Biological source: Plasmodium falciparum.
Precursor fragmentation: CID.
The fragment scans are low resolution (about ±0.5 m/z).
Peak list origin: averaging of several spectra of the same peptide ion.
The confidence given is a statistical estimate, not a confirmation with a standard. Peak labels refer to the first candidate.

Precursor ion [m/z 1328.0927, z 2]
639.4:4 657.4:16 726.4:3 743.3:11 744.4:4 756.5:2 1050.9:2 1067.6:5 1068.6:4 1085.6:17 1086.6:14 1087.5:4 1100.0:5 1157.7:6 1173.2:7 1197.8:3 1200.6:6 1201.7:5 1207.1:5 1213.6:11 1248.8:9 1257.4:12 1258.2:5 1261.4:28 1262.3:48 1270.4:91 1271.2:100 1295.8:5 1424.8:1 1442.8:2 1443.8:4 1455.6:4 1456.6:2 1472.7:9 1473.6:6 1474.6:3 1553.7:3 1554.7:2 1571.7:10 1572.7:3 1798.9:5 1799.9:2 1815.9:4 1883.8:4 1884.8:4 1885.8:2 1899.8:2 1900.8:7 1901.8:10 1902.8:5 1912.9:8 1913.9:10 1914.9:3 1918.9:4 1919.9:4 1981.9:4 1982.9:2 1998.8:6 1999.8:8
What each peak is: 1271.2 [y23^2] | 1262.3 [y23-18^2] | 1085.6 [y10] | 657.4 [y6] | 1086.6 [y10+i] | 1213.6 [b11] | 743.3 [b7] | 1571.7 [y14] | 1913.9 [y17+i] | 1901.8 [b18-98+i] | 1472.7 [b14-98] | 1999.8 [b18+i] | 1912.9 [y17] | 1900.8 [b18-98] | 1473.6 [b14-98+i] | 1998.8 [b18] | 1200.6 [y11] | 1201.7 [y11+i] | 1100.0 [y20^2] | 1295.8 [y12-18] | 1067.6 [y10-18] | 1981.9 [b18-17] | 1455.6 [b13] | 639.4 [y6-18] | 744.4 [b7+i] | 1572.7 [y14+i] | 726.4 [b7-17] | 1442.8 [y13] | 1982.9 [b18-17+i] | 756.5 [y7] | 1456.6 [b13+i] | 1899.8 [b17] | 1424.8 [y13-18]
Proposed peptides: {"NVKDGNDSSS[Phospho]EELDNTNVPTSKPK": "35%", "NVKDGNDSS[Phospho]SEELDNTNVPTSKPK": "30%", "NVKDGNDS[Phospho]SSEELDNTNVPTSKPK": "25%"}
The fragments leave the site open.